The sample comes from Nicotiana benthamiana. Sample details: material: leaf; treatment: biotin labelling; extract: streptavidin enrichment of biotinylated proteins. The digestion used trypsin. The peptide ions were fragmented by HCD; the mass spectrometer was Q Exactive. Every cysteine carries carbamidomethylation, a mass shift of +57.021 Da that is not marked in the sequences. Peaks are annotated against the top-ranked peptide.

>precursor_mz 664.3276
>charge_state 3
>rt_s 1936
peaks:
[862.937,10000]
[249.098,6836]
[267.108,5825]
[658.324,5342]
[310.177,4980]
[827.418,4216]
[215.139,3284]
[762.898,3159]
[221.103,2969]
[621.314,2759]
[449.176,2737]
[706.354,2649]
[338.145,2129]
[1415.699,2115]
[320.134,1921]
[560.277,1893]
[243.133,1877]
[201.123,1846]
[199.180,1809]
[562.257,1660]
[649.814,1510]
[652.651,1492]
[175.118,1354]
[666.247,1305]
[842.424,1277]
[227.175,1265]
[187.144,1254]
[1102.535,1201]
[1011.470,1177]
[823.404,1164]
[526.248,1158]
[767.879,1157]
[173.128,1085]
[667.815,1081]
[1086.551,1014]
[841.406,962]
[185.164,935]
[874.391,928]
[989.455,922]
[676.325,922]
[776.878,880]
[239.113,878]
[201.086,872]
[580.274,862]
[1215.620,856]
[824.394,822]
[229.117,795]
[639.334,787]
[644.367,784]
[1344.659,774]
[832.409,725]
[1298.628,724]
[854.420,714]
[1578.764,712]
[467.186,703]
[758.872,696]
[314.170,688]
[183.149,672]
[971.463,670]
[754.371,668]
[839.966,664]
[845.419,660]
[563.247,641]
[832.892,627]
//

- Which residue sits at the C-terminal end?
  Lysine, K.

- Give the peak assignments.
  internal-LS-CO 173.13, internal-LL-CO 199.18, internal-AE 201.09, internal-LS 201.12, internal-EL-CO 215.14, internal-LL 227.18, internal-DI 229.12, a2 239.11, internal-EL 243.13, b2-H2O 249.10, b2 267.11, y2 310.18, internal-AEL 314.17, b3-H2O 320.13, b3 338.15, b4-H2O 449.18, b4 467.19, y4 526.25, b5-H2O 562.26, b5 580.27, y5-H2O 621.31, y5 639.33, y11²⁺ 649.81, prec-H2O³⁺ 658.32, b12-H2O²⁺ 667.82, y12²⁺ 706.35, y6 754.37, y13²⁺ 762.90, b14-H2O²⁺ 767.88, b14²⁺ 776.88, y14²⁺ 827.42, b15-H2O²⁺ 832.41, b15-NH3²⁺ 832.89, b15²⁺ 841.41, y15-NH3²⁺ 854.42, y15²⁺ 862.94, y11 1298.63

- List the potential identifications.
  EHAELLSSVRDDISEYK (99%)